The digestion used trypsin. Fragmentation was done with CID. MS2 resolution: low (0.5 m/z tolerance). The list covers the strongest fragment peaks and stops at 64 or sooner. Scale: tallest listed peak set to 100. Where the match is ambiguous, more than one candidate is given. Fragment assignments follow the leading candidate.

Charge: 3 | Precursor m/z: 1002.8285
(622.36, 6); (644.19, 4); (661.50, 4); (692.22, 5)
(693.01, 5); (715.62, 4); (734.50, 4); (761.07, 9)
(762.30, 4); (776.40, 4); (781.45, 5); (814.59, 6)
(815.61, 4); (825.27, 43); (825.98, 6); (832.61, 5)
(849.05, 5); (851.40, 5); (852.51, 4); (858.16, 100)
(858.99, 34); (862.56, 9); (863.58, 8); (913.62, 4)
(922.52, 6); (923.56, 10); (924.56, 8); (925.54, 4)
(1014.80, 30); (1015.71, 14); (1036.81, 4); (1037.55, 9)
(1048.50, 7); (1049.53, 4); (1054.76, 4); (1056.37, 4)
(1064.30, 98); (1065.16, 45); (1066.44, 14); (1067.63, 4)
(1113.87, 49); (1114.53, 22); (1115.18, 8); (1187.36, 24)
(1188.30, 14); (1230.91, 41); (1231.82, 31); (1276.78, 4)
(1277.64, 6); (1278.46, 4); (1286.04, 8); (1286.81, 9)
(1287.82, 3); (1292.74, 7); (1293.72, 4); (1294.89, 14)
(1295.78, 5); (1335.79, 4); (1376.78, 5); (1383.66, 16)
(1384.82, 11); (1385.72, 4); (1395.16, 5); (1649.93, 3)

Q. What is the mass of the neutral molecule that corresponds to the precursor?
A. Result 3005.464 Da; calc: (m/z − 1.00728) × 3.

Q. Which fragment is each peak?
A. 622.36 = y5, 851.40 = y8, 1286.81 = y13, 1383.66 = y14, 761.07 = y15++, 858.16 = y17++, 1014.80 = y20++, 1064.30 = y21++, 1113.87 = y22++, 1187.36 = y23++, 1230.91 = y24++, 1294.89 = y25++, 781.45 = b7, 1066.44 = b10, 1292.74 = b12, 776.40 = y7-H2O, 1114.53 = y11-H2O, 862.56 = b8-H2O, 1048.50 = b10-H2O, 1286.04 = y25-H2O++ or y25-NH3++, 1067.63 = b10 isotope, 1287.82 = y13 isotope, 1293.72 = b12 isotope, 1384.82 = y14 isotope

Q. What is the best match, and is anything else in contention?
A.
1. AFSLQSFVVSPEPPHPPGPIAGGDC[Carbamidomethyl]SVEK (high)